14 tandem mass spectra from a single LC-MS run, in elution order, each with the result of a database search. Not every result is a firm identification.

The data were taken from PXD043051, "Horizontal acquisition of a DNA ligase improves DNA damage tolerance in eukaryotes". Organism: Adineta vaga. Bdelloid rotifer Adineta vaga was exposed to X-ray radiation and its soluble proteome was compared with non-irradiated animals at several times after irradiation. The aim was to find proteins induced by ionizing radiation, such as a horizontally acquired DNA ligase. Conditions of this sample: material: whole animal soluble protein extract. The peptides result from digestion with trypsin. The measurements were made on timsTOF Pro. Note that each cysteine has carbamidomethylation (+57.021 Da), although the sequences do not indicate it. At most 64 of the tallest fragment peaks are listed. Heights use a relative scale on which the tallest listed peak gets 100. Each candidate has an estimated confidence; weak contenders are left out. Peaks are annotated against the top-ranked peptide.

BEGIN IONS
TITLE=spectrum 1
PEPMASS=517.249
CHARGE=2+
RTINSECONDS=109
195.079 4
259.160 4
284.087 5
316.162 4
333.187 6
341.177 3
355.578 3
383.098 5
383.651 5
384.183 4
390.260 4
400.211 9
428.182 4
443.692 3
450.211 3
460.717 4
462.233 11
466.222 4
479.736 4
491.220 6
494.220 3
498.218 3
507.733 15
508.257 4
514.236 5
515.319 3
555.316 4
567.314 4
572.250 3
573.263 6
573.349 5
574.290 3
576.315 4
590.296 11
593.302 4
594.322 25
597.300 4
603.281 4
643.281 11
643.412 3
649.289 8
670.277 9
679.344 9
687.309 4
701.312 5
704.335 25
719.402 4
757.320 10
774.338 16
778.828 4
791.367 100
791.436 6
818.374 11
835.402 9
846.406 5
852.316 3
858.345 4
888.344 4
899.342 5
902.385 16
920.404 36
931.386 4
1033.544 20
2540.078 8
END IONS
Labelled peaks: 316.162 is y3-17, 333.187 is y3, 462.233 is y4, 573.263 is y5-17, 590.296 is y5, 687.309 is y6-17, 701.312 is b6, 704.335 is y6, 774.338 is y7-17, 791.367 is y7, 920.404 is y8
Putative peptide: LESNQEGTR
Certainty: 0.99
Alternatives: none found
Molecular formula: C40H68N14O18
Share of listed intensity explained: 41%
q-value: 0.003

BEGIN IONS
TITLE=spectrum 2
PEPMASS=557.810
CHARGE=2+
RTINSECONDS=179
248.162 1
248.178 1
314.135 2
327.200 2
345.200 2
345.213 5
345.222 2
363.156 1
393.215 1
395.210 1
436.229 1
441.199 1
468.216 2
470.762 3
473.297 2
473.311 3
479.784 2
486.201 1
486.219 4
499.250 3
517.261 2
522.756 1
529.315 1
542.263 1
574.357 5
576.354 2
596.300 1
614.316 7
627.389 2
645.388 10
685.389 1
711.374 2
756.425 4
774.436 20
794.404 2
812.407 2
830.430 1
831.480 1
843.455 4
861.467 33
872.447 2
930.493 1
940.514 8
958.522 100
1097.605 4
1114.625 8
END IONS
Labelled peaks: 248.162 is y2, 314.135 is internal PSE, 327.200 is y3-18, 345.213 is y3, 470.762 is y9-18^2+, 473.311 is y4, 486.219 is internal PSEAT, 574.357 is y5, 614.316 is internal PSEATK, 627.389 is y6-18, 645.388 is y6, 756.425 is y7-18, 774.436 is y7, 843.455 is y8-18, 861.467 is y8, 940.514 is y9-18, 958.522 is y9
Putative peptide: GVPSEATKPTK
Certainty: 0.99
Alternatives: none found
Molecular formula: C48H83N13O17
Share of listed intensity explained: 80%
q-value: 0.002

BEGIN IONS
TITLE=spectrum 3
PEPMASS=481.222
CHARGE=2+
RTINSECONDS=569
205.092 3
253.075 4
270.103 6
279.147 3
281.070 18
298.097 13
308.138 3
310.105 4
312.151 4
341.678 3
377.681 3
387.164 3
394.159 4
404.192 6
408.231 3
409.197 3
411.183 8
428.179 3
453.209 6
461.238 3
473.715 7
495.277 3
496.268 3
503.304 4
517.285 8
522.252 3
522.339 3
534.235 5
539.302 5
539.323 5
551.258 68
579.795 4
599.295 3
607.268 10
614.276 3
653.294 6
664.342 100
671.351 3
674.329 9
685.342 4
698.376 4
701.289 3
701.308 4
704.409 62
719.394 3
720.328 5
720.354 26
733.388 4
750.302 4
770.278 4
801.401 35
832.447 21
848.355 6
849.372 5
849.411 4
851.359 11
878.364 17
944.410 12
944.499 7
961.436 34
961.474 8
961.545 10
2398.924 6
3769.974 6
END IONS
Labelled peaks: 270.103 is a2, 298.097 is b2, 387.164 is y3-17, 404.192 is y3, 411.183 is b3, 534.235 is y4-17, 551.258 is y4, 664.342 is y5, 801.401 is y6, 961.436 is p
Putative peptide: CHLFNDR
Certainty: 0.95
Alternatives: none found
Molecular formula: C40H60N14O12S
Share of listed intensity explained: 42%
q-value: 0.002

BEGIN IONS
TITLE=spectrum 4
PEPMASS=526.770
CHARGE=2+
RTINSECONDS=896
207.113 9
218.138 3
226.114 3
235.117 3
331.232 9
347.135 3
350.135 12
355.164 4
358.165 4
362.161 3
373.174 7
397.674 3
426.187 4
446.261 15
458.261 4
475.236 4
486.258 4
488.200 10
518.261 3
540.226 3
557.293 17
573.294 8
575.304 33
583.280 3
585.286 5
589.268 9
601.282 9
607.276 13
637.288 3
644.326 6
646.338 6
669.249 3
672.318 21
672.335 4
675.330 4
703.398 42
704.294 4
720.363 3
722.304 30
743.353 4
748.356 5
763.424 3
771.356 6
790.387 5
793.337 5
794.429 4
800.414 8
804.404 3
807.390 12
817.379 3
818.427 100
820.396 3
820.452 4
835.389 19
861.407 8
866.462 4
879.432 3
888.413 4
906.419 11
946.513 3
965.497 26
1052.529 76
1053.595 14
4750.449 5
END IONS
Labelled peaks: 207.113 is a2, 331.232 is y3, 350.135 is b3, 355.164 is internal DKE-18, 373.174 is internal DKE, 446.261 is y4, 486.258 is internal KEDL, 488.200 is internal DKED, 518.261 is p-17^2+, 557.293 is y5-18, 575.304 is y5, 589.268 is b5-18, 607.276 is b5, 703.398 is y6, 704.294 is b6-18, 722.304 is b6, 800.414 is y7-18, 807.390 is a7, 817.379 is b7-18, 818.427 is y7, 835.389 is b7, 888.413 is b8-18, 906.419 is b8, 965.497 is y8, 1052.529 is p
Putative peptide: SFDKEDLAK
Certainty: 0.99
Alternatives: none found
Molecular formula: C46H73N11O17
Share of listed intensity explained: 72%
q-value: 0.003

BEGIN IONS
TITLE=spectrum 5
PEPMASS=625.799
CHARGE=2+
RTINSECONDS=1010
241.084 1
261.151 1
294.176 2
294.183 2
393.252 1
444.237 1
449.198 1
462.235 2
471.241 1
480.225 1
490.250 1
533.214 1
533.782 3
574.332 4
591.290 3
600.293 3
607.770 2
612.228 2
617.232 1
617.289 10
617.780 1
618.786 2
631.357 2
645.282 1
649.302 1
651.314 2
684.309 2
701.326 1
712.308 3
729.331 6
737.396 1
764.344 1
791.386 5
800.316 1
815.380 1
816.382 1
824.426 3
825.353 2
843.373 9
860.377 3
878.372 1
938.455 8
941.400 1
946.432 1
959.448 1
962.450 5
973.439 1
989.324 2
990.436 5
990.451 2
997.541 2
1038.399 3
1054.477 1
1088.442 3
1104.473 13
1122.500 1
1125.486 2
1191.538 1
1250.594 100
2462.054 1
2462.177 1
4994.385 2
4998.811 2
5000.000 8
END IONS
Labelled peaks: 261.151 is y2, 471.241 is b3, 600.293 is b4, 617.289 is p-17^2+, 651.314 is y5, 712.308 is b5-17, 729.331 is b5, 815.380 is a6, 825.353 is b6-18, 843.373 is b6, 962.450 is a7, 990.436 is b7, 1104.473 is b8, 1250.594 is p
Putative peptide: RQWEENFNK
Certainty: 0.85
Alternatives: none found
Molecular formula: C55H79N17O17
Share of listed intensity explained: 62%
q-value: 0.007

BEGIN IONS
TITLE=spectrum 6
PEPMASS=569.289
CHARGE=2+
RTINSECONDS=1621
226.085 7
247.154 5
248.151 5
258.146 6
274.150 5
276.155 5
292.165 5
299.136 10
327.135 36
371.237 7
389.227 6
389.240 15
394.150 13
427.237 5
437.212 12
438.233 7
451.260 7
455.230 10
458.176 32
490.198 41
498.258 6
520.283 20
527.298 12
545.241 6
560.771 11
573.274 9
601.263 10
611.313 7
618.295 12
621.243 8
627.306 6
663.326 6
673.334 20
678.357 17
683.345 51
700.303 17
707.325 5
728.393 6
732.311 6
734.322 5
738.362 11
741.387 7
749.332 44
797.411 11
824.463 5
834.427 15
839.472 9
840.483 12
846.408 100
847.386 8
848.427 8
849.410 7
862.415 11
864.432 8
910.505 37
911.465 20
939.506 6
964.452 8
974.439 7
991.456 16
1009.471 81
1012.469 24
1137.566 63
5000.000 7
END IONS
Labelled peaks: 258.146 is y2-18, 276.155 is y2, 292.165 is b2, 327.135 is internal YY, 389.240 is y3, 427.237 is a3, 437.212 is b3-18, 455.230 is b3, 458.176 is internal YYM, 490.198 is internal YYY, 520.283 is y4, 560.771 is p-17^2+, 601.263 is b4-17, 618.295 is b4, 621.243 is internal YYYM, 683.345 is y5, 732.311 is b5-17, 749.332 is b5, 834.427 is a6, 846.408 is y6, 862.415 is b6, 974.439 is b7-17, 991.456 is b7, 1009.471 is y7, 1137.566 is p
Putative peptide: KYYYMLEK
Certainty: 0.99
Alternatives: none found
Molecular formula: C55H80N10O14S
Share of listed intensity explained: 62%
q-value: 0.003

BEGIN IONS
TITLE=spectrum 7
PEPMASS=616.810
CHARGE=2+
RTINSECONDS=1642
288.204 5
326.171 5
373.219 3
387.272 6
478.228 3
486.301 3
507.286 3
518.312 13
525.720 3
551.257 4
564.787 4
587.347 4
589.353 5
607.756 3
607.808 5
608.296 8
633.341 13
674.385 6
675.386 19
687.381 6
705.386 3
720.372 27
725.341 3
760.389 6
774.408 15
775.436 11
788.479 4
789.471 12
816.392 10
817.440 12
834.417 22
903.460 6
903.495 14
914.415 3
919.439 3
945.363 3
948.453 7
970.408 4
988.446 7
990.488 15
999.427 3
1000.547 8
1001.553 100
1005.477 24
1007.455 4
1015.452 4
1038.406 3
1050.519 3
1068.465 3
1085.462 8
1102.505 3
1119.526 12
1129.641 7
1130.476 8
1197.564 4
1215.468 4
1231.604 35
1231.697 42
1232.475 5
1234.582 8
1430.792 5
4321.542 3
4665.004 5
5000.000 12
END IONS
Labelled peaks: 288.204 is y2, 387.272 is y3, 518.312 is y4, 607.808 is p-18^2+, 608.296 is p-17^2+, 633.341 is y5, 720.372 is y6, 834.417 is y7, 948.453 is y8
Putative peptide: VNANNSDMVLR
Certainty: 0.99
Alternatives: none found
Molecular formula: C49H85N17O18S
Share of listed intensity explained: 17%
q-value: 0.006

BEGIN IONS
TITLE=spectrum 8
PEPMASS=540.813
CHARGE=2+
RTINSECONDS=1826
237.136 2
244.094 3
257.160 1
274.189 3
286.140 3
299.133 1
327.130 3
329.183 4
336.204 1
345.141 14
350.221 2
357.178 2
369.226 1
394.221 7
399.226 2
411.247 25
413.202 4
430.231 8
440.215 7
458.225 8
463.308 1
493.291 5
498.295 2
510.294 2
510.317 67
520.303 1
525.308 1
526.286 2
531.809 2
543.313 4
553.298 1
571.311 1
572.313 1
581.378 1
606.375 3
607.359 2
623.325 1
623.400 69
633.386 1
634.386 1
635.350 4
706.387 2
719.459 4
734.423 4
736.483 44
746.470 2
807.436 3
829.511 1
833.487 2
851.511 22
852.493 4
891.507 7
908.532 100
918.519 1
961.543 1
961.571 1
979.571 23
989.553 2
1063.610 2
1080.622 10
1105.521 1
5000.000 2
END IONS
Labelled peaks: 237.136 is internal VH, 244.094 is internal AGD, 286.140 is internal GDL, 327.130 is b4-18, 336.204 is internal VVH, 345.141 is b4, 350.221 is internal VHI, 357.178 is internal AGDL, 430.231 is a5, 440.215 is b5-18, 458.225 is b5, 531.809 is p-18^2+, 606.375 is y5-17, 623.400 is y5, 719.459 is y6-17, 736.483 is y6, 851.511 is y7, 891.507 is y8-17, 908.532 is y8, 979.571 is y9, 1080.622 is p
Putative peptide: TAGDLVVHIR
Certainty: 0.98
Alternatives: none found
Molecular formula: C47H81N15O14
Share of listed intensity explained: 65%
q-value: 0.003

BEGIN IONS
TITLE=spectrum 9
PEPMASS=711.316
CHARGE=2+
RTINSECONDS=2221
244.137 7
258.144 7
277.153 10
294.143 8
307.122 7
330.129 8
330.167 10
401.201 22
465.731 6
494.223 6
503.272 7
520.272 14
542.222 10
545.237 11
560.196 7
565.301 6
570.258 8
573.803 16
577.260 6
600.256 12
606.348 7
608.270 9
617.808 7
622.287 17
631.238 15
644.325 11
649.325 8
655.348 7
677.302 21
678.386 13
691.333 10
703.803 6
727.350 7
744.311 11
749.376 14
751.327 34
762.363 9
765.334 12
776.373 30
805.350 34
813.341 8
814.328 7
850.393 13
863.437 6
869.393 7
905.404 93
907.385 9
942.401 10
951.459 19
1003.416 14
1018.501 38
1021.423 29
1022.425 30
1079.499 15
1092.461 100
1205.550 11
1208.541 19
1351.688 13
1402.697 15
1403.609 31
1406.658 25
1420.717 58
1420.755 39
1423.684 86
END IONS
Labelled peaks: 258.144 is y2-18, 330.167 is b3, 401.201 is b4, 577.260 is y4, 805.350 is y6, 1003.416 is y8-18, 1021.423 is y8, 1022.425 is y8 iso1, 1092.461 is y9, 1205.550 is y10
Putative peptide: DTLADTNNDWEK
Certainty: 0.85
Alternatives: none found
Molecular formula: C59H88N16O25
Share of listed intensity explained: 23%
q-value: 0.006

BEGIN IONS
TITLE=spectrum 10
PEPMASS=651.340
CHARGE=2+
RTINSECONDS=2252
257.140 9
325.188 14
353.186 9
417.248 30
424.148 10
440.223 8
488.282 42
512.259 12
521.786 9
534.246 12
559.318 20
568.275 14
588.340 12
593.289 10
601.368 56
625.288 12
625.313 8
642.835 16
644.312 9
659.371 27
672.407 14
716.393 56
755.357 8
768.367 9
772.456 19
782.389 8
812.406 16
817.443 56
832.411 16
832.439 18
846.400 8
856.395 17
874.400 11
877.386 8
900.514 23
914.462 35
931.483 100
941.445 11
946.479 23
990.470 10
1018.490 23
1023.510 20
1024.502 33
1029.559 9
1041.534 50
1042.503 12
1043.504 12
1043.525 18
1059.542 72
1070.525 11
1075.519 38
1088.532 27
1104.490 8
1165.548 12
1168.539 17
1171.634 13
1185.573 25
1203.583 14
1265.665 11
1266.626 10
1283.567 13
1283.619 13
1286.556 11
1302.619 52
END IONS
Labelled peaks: 417.248 is y3, 488.282 is y4, 568.275 is b5-18, 601.368 is y5, 716.393 is y6, 817.443 is y7, 914.462 is y8-17, 931.483 is y8, 1041.534 is y9-18, 1059.542 is y9
Putative peptide: EIQNTDLALER
Certainty: 0.99
Alternatives: none found
Molecular formula: C54H92N16O21
Share of listed intensity explained: 38%
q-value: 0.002

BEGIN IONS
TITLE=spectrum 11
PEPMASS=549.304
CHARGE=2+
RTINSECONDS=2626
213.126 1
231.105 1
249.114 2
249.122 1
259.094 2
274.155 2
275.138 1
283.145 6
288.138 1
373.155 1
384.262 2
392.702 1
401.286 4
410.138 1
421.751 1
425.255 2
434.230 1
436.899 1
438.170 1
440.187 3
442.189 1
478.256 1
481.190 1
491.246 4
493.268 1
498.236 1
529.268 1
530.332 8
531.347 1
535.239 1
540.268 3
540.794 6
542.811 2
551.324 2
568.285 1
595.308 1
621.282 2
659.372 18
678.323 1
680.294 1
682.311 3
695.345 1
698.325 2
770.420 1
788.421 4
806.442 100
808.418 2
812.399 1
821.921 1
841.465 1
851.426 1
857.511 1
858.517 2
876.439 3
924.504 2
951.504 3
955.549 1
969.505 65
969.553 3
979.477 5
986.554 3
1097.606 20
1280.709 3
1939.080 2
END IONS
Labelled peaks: 259.094 is internal EE, 274.155 is b2-18, 275.138 is b2-17, 384.262 is y3-17, 401.286 is y3, 530.332 is y4, 540.794 is p-17^2+, 568.285 is b4, 659.372 is y5, 680.294 is b5-17, 788.421 is y6-18, 806.442 is y6, 951.504 is y7-18, 969.505 is y7, 1097.606 is p
Putative peptide: KYFEELLR
Certainty: 0.95
Alternatives: none found
Molecular formula: C52H80N12O14
Share of listed intensity explained: 73%
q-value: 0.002

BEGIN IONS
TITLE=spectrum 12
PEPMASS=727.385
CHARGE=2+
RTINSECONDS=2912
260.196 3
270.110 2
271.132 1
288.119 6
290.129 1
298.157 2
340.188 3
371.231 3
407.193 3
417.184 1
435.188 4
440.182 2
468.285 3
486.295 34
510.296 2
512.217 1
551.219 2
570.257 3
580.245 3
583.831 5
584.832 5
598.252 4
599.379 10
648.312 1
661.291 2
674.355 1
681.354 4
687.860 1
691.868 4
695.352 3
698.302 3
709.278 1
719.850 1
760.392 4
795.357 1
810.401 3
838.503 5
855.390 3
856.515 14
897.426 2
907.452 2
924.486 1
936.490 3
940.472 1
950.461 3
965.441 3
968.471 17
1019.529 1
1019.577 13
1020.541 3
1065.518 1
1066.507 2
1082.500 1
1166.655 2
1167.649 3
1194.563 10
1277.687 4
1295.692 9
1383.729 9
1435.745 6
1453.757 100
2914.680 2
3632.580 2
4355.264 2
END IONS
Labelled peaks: 260.196 is y2, 340.188 is internal LEP, 440.182 is b3, 468.285 is y4-18, 486.295 is y4, 551.219 is b4-18, 599.379 is y5, 855.390 is b7, 940.472 is a8, 950.461 is b8-18, 968.471 is b8, 1194.563 is b10, 1453.757 is p
Putative peptide: EFYESKALEPIK
Certainty: 0.40
Alternatives: EFYESKALPEIK (prob. 0.15)
The order of two neighbouring residues is in doubt.

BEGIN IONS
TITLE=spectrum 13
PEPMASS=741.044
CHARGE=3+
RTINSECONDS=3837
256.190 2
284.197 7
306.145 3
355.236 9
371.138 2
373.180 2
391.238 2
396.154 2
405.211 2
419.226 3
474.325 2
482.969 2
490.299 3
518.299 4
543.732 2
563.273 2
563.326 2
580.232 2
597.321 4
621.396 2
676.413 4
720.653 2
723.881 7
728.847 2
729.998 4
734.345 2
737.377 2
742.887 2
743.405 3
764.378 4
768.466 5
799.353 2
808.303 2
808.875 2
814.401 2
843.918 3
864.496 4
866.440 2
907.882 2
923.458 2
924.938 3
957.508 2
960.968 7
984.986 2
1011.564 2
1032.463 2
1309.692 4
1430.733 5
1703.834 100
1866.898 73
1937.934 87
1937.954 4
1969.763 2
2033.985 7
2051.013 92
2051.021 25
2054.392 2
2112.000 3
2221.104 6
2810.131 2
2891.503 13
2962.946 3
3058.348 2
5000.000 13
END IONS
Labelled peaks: 284.197 is b3, 355.236 is b4, 474.325 is y4, 490.299 is a5, 518.299 is b5, 580.232 is internal PCHGQ, 621.396 is y5, 723.881 is y13^2+, 768.466 is y6, 843.918 is y15-17^2+, 924.938 is y16-18^2+, 960.968 is y17-17^2+, 1309.692 is y12, 1703.834 is y15, 1866.898 is y16, 1937.934 is y17, 2033.985 is y18-17, 2051.013 is y18
Putative peptide: AVIAYPCHGQGGNQFFLLTK
Certainty: 0.90
Alternatives: none found
Molecular formula: C102H153N27O27S
Share of listed intensity explained: 73%
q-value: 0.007

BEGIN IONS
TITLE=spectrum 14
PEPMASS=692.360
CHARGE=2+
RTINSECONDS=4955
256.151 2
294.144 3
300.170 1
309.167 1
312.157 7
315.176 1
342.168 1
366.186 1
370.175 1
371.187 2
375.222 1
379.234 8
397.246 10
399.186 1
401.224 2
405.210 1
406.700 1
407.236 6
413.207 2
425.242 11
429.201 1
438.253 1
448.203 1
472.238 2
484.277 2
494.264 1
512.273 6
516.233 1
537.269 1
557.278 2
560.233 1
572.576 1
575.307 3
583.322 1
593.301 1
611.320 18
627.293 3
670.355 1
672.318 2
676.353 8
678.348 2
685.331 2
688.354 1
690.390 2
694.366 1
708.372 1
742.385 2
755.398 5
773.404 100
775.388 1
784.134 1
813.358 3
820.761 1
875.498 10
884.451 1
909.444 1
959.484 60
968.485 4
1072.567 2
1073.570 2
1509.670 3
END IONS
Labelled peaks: 294.144 is b3-18, 300.170 is internal IW, 312.157 is b3, 375.222 is y3, 397.246 is a4, 399.186 is internal PTAE, 425.242 is b4, 429.201 is internal AELD, 512.273 is internal PTAEL, 575.307 is y5, 583.322 is a5, 611.320 is b5, 676.353 is y6, 708.372 is b6, 755.398 is y7-18, 773.404 is y7, 959.484 is y8, 1072.567 is y9, 1073.570 is y9 iso1
Putative peptide: (pyro)-QVTIWPTAELDK
Certainty: 0.95
Alternatives: none found
Molecular formula: C64H98N14O20
Share of listed intensity explained: 74%
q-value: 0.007